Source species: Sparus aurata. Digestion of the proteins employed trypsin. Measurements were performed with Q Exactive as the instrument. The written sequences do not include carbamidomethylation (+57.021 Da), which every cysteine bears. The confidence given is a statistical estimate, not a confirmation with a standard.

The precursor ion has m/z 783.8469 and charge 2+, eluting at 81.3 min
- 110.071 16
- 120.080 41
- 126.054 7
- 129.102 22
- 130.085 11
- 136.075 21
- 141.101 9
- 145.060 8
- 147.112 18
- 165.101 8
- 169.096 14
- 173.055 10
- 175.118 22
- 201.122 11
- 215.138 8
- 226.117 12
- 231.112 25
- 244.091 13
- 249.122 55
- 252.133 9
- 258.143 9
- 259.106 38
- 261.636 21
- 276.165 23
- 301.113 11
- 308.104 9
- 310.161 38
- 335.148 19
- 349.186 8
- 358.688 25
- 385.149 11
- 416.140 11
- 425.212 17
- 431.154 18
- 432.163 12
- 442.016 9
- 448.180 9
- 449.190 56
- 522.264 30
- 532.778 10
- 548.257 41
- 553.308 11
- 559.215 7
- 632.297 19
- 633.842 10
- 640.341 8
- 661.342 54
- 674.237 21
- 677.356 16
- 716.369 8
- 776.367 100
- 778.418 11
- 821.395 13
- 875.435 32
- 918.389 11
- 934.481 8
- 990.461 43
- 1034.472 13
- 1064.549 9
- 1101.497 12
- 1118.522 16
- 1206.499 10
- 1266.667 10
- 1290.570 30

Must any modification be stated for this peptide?
No modifications to list.

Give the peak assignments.
776.37 -> y6 | 449.19 -> y3 | 249.12 -> a2 | 661.34 -> y5 | 990.46 -> y8 | 548.26 -> y4 | 120.08 -> F immonium | 259.11 -> b2-H2O | 875.44 -> y7 | 1290.57 -> y11 | 175.12 -> y1 | 674.24 -> b6-H2O | 335.15 -> y2 | 431.15 -> b4-H2O | 1118.52 -> y9 | 244.09 -> internal-DQ | 432.16 -> y3-NH3 | 1101.50 -> y9-NH3 | 416.14 -> internal-GDQD | 301.11 -> internal-GDQ | 173.06 -> internal-GD | 448.18 -> internal-FGDQ | 145.06 -> internal-GD-CO | 559.22 -> b5-H2O

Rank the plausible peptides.
EFGDQDVDLVNCR (0.99)

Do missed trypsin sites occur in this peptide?
No missed cleavages.

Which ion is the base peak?
m/z 776.367 is identified as y6, representing the last 6 residues (DLVNCR), charge 1+.

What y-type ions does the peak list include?
y1, y2, y3, y4, y5, y6, y7, y8, y9 and y11.